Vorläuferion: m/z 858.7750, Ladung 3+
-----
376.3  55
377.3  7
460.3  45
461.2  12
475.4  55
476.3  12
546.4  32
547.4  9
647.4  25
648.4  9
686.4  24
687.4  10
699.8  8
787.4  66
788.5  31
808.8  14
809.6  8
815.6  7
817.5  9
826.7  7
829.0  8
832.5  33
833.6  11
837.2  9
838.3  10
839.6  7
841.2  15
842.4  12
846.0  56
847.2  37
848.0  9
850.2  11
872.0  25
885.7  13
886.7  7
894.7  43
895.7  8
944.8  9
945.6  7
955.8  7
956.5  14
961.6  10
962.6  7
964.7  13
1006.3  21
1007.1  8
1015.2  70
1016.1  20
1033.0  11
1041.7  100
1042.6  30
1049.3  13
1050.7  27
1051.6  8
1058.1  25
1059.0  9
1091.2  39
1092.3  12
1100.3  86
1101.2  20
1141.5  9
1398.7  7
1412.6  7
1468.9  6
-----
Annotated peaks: 1041.7 (b_18-H2O 2+) | 1100.3 (b_19 2+) | 1015.2 (b_17 2+) | 787.4 (b_5) | 846.0 (y_14 2+) | 376.3 (y_1) | 475.4 (y_2) | 460.3 (b_2) | 894.7 (y_15 2+) | 1091.2 (b_19-H2O 2+) | 832.5 (y_6) | 546.4 (y_3) | 788.5 (b_5 13C) | 1050.7 (b_18 2+) | 872.0 (b_14 2+) | 1058.1 (y_18 2+) | 647.4 (y_4) | 686.4 (b_4) | 1049.3 (y_18-H2O 2+) | 885.7 (y_15-H2O 2+) | 964.7 (b_16 2+) | 476.3 (y_2 13C) | 461.2 (b_2 13C) | 833.6 (y_6 13C) | 961.6 (y_7) | 687.4 (b_4 13C) | 648.4 (y_4 13C) | 817.5 (y_13 2+) | 944.8 (y_16 2+) | 547.4 (y_3 13C) | 699.8 (b_11 2+) | 962.6 (y_7 13C) | 815.6 (y_6-NH3) | 377.3 (y_1 13C) | 1398.7 (b_11)
Hits:
1. (tmt)-TEPETPGPSC(cam)LSQEGQTAVK(tmt) (confidence 0.99)
Modifications: a TMT 6/10/11-plex tag on the N-terminus, carbamidomethylation on C10 and a TMT 6/10/11-plex tag on K20 | Elemental formula: C103[13C]8H182N26[15N]2O39S | Error: -0.7 ppm | Matched intensity: 74% | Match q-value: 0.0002 | Species: Homo sapiens | Measured neutral mass: 2573.303 Da

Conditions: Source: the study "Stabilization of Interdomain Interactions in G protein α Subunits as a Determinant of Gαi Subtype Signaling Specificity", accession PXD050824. The biological source of the sample is Homo sapiens. The peptides result from digestion with trypsin. Note that the data were acquired on Orbitrap Fusion with CID fragmentation. Low-resolution MS/MS; allow 0.5 m/z on fragment masses.